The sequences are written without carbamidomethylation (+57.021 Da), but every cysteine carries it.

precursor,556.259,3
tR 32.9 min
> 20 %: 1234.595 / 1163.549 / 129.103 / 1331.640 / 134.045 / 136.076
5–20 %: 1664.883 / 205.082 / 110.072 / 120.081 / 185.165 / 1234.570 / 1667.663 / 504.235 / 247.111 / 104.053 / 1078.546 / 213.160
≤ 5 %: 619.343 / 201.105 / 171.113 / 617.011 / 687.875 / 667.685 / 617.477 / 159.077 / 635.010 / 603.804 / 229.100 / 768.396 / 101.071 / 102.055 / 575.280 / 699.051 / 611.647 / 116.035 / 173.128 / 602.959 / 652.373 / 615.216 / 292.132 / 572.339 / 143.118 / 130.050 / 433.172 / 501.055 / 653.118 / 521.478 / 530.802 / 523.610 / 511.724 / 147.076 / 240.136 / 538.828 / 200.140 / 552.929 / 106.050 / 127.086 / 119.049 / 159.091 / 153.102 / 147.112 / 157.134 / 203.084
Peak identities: 134.045 [y1 +D]; 205.082 [y2 +A]; 433.172 [y4 +PM]; 213.160 [b2 +IV]; 504.235 [b9++]; 1163.549 [b11 +VG]; 1234.595 [b12 +A]; 1331.640 [b13 +P]; 116.035 [y1-H2O]; 185.165 [a2]; 201.105 [PM-CO internal]; 203.084 [MA internal]; 229.100 [PM internal]; 101.071 [Imm-Q]; 104.053 [Imm-M]; 110.072 [Imm-H]; 136.076 [Imm-Y]
What it could be:
- IVYQGHHGDVGAPMAD	strong
Calculated mass: 1665.7569 Da | Source protein: NADH-ubiquinone oxidoreductase 75 kDa subunit, mitochondrial (Ndufs1, Q91VD9) | Species: Mus musculus | Neutral mass: 1665.755 Da | Order taken from the database: I1-V2, Y3-D9, V10-G11

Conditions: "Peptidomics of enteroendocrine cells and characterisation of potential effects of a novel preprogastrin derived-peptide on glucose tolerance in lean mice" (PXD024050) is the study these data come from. Sample species: Mus musculus. Proteolytic digestion was not part of the sample preparation. Run on Q Exactive.